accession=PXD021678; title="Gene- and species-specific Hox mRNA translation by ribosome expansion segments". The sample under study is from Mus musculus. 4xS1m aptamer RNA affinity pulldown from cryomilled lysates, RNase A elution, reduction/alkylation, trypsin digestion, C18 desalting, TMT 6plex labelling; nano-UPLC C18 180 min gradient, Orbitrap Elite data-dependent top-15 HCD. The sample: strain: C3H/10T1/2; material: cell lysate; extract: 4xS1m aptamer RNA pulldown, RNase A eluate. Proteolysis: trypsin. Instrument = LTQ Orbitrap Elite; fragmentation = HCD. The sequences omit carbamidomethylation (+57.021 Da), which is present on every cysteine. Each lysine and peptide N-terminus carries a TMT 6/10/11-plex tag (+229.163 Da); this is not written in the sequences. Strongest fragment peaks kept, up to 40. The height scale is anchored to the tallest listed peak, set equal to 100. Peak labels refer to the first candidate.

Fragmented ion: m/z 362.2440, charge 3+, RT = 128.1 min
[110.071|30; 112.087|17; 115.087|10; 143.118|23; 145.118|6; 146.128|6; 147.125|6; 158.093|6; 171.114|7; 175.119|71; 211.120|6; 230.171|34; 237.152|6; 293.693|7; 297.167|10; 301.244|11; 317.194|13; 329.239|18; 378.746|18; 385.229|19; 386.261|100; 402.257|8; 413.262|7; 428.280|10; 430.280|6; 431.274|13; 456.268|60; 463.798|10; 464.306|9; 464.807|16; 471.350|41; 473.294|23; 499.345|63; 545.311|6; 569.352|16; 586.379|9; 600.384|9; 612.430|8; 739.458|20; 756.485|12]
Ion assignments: 112.09 (imm. R-NH3), 143.12 (int(GL-CO)), 158.09 (y1-NH3), 171.11 (int(GL)), 175.12 (y1), 230.17 (intact tag), 237.15 (y4++), 293.69 (y5++), 301.24 (a1), 329.24 (b1), 378.75 (y7++), 385.23 (y3-NH3), 386.26 (b2), 402.26 (y3), 456.27 (y4-NH3), 471.35 (a3), 473.29 (y4), 499.35 (b3), 569.35 (y5-NH3), 586.38 (y5), 612.43 (b4), 739.46 (y7-NH3), 756.49 (y7)
Shortlist:
#1 VGLIAARR 0.99
Elemental formula: C45[13C]4H90N15[15N]O11
Precursor mass error: +2.0 ppm
Explained intensity: 78%
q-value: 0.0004
From protein: Large ribosomal subunit protein uL2 (Rpl8, P62918)
Position in protein: 235-242
Order not fixed by the main ion series: A6-R7